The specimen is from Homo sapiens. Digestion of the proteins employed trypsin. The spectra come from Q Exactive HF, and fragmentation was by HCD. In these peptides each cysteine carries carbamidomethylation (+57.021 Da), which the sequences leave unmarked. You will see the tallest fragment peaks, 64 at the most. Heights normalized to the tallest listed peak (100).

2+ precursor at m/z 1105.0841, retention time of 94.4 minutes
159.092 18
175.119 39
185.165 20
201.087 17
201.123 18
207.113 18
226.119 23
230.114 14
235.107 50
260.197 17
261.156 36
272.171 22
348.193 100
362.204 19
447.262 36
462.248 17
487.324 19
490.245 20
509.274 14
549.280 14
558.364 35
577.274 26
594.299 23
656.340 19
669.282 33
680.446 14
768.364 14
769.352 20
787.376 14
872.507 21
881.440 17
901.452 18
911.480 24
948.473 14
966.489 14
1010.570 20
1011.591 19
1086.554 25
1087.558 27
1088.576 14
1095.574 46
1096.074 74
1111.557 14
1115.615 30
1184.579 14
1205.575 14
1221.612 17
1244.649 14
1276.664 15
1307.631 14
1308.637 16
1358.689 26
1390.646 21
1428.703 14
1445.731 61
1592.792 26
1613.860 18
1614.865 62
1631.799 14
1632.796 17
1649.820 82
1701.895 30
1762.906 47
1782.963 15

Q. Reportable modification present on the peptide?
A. No modification to report.

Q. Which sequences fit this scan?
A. SFLVLGFSNENESNIANIIK, probability 99%

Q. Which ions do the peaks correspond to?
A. y2 260.197, y4 487.324, y5 558.364, y10 1115.615, y11 1244.649, y12 1358.689, y13 1445.731, y14 1592.792, y15 1649.820, y16 1762.906, b2 235.107, b3 348.193, b4 447.262, y13-NH3 1428.703, y15-H2O 1631.799, y15-NH3 1632.796, b9-NH3 948.473, a2 207.113, prec-H2O 2+ 1096.074

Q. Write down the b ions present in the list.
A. b2, b3 and b4.